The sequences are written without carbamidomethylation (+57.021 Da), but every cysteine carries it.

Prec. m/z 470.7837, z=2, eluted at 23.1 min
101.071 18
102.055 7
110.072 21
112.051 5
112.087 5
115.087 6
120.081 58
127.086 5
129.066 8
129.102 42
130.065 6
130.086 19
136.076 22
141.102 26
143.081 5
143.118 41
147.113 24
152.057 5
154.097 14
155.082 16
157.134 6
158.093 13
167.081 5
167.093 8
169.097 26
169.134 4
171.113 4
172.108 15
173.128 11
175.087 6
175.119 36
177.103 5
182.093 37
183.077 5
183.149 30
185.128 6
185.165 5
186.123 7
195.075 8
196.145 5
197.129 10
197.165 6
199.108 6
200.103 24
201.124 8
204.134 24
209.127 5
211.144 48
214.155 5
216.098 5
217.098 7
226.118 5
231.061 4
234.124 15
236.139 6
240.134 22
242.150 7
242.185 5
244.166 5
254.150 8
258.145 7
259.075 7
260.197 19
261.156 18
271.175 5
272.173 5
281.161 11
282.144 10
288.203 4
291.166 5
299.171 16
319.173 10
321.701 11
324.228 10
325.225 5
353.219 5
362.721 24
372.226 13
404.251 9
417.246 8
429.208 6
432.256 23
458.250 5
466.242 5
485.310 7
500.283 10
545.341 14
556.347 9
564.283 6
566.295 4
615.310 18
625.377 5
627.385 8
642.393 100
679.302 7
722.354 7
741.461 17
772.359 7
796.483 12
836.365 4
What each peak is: 175.12 y1 +R | 319.17 y3 +SG | 432.26 y4 +L | 545.34 y5 +L | 642.39 y6 +P | 321.70 y6++ | 741.46 y7 +V | 200.10 b2 +QA | 299.17 b3 +V | 158.09 y1-NH3 | 362.72 y7-NH3++ | 182.09 b2-H2O | 183.08 b2-NH3 | 281.16 b3-H2O | 282.14 b3-NH3 | 101.07 a1 | 172.11 a2 | 271.18 a3 | 240.13 internal LSG-H2O | 258.15 internal LSG | 324.23 internal PLL | 112.09 imm. R-NH3
Sequences that fit:
1) QAVPLLSGR (prob. 99%)
Elemental formula: C41H73N13O12; Monoisotopic mass: 939.5502 Da; Error: +2.8 ppm; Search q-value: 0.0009; Residues whose order the peaks leave open: Q1-A2, S7-G8

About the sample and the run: Sample species: Methylomonas sp. Sample details: strain: DH-1; material: cells; medium: nitrate mineral salts medium with 20% methane. Protein cleavage by trypsin. Mass spectrometer Q Exactive Plus, fragmentation HCD.